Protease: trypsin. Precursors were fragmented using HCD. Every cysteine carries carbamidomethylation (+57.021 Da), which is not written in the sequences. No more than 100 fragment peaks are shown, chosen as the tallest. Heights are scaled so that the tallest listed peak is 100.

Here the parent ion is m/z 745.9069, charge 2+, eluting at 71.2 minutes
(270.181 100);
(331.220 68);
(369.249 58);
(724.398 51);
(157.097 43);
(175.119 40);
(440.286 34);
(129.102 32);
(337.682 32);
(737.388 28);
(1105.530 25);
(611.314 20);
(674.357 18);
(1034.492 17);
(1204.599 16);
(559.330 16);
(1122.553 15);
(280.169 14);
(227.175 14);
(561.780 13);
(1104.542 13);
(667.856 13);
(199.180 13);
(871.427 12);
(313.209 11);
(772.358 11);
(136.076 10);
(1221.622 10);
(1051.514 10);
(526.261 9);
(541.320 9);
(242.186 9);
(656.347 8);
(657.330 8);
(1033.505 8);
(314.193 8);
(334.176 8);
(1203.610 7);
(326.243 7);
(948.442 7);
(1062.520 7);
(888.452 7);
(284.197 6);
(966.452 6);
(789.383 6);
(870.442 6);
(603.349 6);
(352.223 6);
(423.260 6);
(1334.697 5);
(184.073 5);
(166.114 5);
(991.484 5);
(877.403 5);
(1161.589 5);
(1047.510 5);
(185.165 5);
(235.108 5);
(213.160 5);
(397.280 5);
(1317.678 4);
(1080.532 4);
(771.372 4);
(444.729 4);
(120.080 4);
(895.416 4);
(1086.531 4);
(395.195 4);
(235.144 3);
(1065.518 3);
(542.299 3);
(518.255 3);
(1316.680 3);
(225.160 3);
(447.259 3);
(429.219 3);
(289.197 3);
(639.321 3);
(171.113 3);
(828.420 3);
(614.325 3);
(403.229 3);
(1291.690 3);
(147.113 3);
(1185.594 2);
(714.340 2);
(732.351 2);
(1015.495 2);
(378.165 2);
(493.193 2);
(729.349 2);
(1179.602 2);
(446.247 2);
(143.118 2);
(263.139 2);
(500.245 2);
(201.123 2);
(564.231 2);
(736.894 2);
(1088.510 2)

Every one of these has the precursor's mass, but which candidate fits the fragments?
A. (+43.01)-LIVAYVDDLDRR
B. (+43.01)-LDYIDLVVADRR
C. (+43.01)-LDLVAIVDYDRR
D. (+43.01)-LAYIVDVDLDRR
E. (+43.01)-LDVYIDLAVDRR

Candidate A, (+43.01)-LIVAYVDDLDRR. Matched b and y ions by option: 23 for A, 7 for B, 7 for C, 12 for D and 7 for E.

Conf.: near certain
Assignments:
| m/z | ion |
|---|---|
| 175.119 | y1 |
| 331.220 | y2 |
| 446.247 | y3 |
| 559.330 | y4 |
| 674.357 | y5 |
| 789.383 | y6 |
| 395.195 | y6(2+) |
| 888.452 | y7 |
| 444.729 | y7(2+) |
| 1051.514 | y8 |
| 526.261 | y8(2+) |
| 1122.553 | y9 |
| 561.780 | y9(2+) |
| 1221.622 | y10 |
| 611.314 | y10(2+) |
| 1334.697 | y11 |
| 667.856 | y11(2+) |
| 157.097 | b1 |
| 270.181 | b2 |
| 369.249 | b3 |
| 440.286 | b4 |
| 603.349 | b5 |
| 1316.680 | b11 |
| 313.209 | y2-18 |
| 314.193 | y2-17 |
| 429.219 | y3-17 |
| 541.320 | y4-18 |
| 542.299 | y4-17 |
| 656.347 | y5-18 |
| 657.330 | y5-17 |
| 771.372 | y6-18 |
| 772.358 | y6-17 |
| 870.442 | y7-18 |
| 871.427 | y7-17 |
| 1033.505 | y8-18 |
| 1034.492 | y8-17 |
| 1104.542 | y9-18 |
| 1105.530 | y9-17 |
| 1203.610 | y10-18 |
| 1204.599 | y10-17 |
| 1317.678 | y11-17 |
| 129.102 | a1 |
| 242.186 | a2 |
| 736.894 | precursor-18(2+) |
| 737.388 | precursor-17(2+) |
| 143.118 | int(VA-28) |
| 171.113 | int(VA) |
| 185.165 | int(IV-28) |
| 213.160 | int(IV) |
| 235.108 | int(AY) |
| 235.144 | int(YV-28) |
| 263.139 | int(YV) |
| 284.197 | int(IVA) |
| 334.176 | int(VAY) |
| 378.165 | int(YVD) |
| 447.259 | int(IVAY) |
| 493.193 | int(YVDD) |
| 500.245 | int(DLDR) |
| 136.076 | immonium Y |